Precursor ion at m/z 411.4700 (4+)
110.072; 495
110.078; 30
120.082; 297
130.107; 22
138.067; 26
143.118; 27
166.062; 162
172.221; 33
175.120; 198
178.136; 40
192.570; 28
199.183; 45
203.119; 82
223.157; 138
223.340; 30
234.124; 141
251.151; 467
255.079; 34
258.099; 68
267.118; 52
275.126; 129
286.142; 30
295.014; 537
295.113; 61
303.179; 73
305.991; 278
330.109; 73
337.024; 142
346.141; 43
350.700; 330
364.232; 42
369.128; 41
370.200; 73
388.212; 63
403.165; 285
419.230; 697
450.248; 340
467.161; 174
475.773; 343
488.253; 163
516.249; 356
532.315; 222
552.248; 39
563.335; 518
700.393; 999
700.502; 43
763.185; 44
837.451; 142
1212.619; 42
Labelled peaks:
175.120: y1
303.179: y2
450.248: y3
563.335: y4
700.393: y5
350.700: y5²⁺
837.451: y6
419.230: y6²⁺
475.773: y7²⁺
532.315: y8²⁺
295.113: b2
467.161: b4
346.141: b3-CH4SO
403.165: b4-CH4SO
516.249: b5-CH4SO
267.118: a2
223.157: int LH-CO
251.151: int LH
275.126: int HH
286.142: int DGL
388.212: int LHH
110.072: H immonium
120.082: F immonium
Potential peptides:
* M(+15.99)FDGLILHHLFQR 99%
Modified residues: oxidation on M1 | Elemental formula: C76H115N21O18S | Theoretical neutral mass: 1641.8450 Da | Backbone bonds with an ion: 10 of 12 | Precursor neutral mass: 1641.851 Da | Residues the ladder does not order: M1-F2, D3-G4

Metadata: organism=Homo sapiens. For these spectra the fragmentation method was HCD.